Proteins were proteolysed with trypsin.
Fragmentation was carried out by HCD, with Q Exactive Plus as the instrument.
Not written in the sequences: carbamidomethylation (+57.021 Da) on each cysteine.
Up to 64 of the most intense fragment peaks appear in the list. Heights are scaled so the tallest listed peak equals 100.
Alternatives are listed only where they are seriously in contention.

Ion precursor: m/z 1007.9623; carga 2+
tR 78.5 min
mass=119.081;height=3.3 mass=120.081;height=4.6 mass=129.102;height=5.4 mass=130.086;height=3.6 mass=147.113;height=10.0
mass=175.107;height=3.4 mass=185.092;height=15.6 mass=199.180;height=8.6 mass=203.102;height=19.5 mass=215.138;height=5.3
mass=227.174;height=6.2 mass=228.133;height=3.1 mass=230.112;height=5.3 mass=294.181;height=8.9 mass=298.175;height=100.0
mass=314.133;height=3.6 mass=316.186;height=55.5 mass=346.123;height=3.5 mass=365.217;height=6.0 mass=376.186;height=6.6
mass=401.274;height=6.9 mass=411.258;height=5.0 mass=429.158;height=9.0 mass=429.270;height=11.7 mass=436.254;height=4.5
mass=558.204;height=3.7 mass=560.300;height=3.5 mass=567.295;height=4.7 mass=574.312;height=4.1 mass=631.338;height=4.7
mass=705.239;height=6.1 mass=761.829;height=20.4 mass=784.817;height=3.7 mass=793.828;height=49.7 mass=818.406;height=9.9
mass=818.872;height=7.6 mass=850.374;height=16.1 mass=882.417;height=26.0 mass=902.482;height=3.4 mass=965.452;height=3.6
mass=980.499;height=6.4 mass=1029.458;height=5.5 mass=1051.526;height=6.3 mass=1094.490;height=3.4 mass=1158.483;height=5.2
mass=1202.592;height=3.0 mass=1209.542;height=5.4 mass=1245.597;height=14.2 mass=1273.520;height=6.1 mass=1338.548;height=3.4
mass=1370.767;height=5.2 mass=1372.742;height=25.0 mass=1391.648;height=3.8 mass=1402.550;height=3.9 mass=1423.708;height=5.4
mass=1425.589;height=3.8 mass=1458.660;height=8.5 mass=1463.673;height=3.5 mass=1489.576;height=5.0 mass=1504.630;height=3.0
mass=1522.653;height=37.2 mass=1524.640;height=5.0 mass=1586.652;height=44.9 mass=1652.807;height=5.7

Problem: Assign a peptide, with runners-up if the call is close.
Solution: TTILPSEDEM(+15.99)PAM(+15.99)MAAFK
Assignment confidence: 95%
Lower-ranked matches: none

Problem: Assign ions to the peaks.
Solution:
298.18	b3-H2O
316.19	b3
793.83	y14^2+
1586.65	y14
1522.65	y14-CH4SO
882.42	y8
761.83	y14-CH4SO^2+
203.10	b2
850.37	y15^2+
185.09	b2-H2O
429.27	b4
147.11	y1
429.16	internal PSED
294.18	y2
199.18	internal IL-CO
401.27	a4
227.17	internal IL
705.24	internal PSEDEM(+15.99)
1273.52	y11
365.22	y3
1029.46	y9
129.10	y1-H2O
215.14	internal TI
1158.48	y10
411.26	b4-H2O
567.30	y5
120.08	Imm-F
436.25	y4
1402.55	y12
558.20	internal PSEDE
784.82	y14-H2O^2+
965.45	y9-CH4SO
314.13	internal PSE
130.09	y1-NH3
175.11	a2

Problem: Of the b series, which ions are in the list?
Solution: b2, b3 and b4.

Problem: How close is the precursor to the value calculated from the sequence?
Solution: Error +0.2 ppm vs. calculated m/z 1007.9621.

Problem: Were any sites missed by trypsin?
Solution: No site was missed.